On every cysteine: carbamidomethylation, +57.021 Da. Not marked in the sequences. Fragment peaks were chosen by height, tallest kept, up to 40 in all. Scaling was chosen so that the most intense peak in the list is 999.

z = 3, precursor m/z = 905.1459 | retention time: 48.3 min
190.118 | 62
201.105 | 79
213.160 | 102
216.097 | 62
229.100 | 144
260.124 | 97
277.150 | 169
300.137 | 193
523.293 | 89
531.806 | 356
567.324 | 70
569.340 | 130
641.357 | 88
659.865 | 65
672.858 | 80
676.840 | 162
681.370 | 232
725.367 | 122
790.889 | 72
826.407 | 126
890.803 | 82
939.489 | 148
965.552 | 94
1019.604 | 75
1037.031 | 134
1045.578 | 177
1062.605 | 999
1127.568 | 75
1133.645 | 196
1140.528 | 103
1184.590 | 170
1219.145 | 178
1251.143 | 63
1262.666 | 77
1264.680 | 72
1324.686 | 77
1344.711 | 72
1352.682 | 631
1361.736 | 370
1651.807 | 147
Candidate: IVAERP[+15.9949]GTNS[+27.9949]TGPAPMAPPRAPGPLSK
ID confidence: less likely, 20%
Lower-ranked matches: IVAERPGTNS[+27.9949]TGPAPM[+15.9949]APPRAPGPLSK [less likely, 5%]
Localization is not certain.
Marked peaks (best match):
213.160  b2+
569.340  b5+
659.865  y13++
1019.604  y10+
1251.143  y25++

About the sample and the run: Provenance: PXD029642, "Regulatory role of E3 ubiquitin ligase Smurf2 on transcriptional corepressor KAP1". The sample derives from Homo sapiens. Experimental condition: strain: HEK293T; material: cells; genotype: FLAG-KAP1 overexpression. Enzyme used for proteolysis: trypsin. Tandem mass spectra were obtained on Q Exactive by means of HCD fragmentation.